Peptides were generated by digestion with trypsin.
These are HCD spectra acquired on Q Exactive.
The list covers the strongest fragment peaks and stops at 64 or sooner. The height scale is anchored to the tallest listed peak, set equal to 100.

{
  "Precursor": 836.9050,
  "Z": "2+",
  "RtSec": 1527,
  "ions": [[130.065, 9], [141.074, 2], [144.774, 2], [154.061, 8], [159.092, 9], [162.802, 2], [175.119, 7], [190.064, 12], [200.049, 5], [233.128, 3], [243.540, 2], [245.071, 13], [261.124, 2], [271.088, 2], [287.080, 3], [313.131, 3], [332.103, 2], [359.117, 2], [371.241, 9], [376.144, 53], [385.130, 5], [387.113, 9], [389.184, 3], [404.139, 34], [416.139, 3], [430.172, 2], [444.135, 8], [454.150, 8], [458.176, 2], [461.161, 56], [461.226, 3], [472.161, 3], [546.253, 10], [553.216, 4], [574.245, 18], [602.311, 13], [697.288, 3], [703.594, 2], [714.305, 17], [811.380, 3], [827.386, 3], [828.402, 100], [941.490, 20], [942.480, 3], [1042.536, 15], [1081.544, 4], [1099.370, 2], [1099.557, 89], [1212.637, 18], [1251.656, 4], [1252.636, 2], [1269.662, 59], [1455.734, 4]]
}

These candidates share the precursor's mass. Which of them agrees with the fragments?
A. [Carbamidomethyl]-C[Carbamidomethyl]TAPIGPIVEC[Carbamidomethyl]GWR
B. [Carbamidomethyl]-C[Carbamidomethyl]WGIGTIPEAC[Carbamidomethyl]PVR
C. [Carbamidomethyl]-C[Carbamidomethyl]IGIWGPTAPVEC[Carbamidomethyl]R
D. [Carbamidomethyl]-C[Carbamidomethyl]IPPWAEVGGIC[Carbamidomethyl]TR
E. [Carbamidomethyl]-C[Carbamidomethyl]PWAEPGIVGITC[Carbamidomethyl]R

B

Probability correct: 85%
Ion assignments: 159.092 = imm W | 175.119 = y1 | 190.064 = a1 | 371.241 = y3 | 376.144 = a2 | 404.139 = b2 | 461.161 = b3 | 546.253 = a4 | 574.245 = b4 | 602.311 = y5 | 714.305 = b6-H2O | 811.380 = y7-NH3 | 827.386 = b7-H2O | 828.402 = y7 | 941.490 = y8 | 1042.536 = y9 | 1081.544 = y10-H2O | 1099.557 = y10 | 1212.637 = y11 | 1251.656 = y12-H2O | 1252.636 = y12-NH3 | 1269.662 = y12 | 1455.734 = y13